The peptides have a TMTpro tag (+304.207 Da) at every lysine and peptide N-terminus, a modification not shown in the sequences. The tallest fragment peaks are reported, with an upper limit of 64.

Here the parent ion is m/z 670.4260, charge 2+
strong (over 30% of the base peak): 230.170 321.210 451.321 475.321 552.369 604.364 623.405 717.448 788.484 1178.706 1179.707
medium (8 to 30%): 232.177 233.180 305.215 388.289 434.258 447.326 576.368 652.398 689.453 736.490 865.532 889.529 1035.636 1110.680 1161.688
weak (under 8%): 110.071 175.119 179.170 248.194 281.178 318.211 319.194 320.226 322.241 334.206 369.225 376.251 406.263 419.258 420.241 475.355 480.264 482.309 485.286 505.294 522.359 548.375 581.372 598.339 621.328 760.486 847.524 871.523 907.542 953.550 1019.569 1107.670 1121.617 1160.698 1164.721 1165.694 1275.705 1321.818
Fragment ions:
mz,ion
451.321,y1+
552.369,y2+
623.405,y3+
736.490,y4+
420.241,b1+
604.364,b3+
717.448,b4+
788.484,b5+
889.529,b6+
871.523,b6-H2O+
576.368,a3+
689.453,a4+
760.486,a5+
305.215,intact tag
Best candidate: DLALATK (very likely, 90%)
PTMs: only the fixed ones
Chemical formula: C48[13C]14H108N10[15N]4O17
Monoisotopic mass: 1338.8368 Da
Matched intensity: 36%
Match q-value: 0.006
Protein: Cas scaffolding protein family member 4 (Cass4, Q08EC4)
Position in protein: 764-770
Neutral mass: 1338.837 Da

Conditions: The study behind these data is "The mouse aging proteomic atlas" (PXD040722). Source organism: Mus musculus. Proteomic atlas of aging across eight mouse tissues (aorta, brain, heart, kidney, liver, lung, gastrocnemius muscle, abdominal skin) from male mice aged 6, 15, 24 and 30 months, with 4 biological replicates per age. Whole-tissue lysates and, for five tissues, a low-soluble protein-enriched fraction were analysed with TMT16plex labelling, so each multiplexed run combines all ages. Experimental condition: strain: C57BL/6J; genotype: wild type; mixed in run: ages 6, 15, 24 and 30 months. Cleavage enzyme: trypsin. Instrument of acquisition: Orbitrap Fusion Lumos.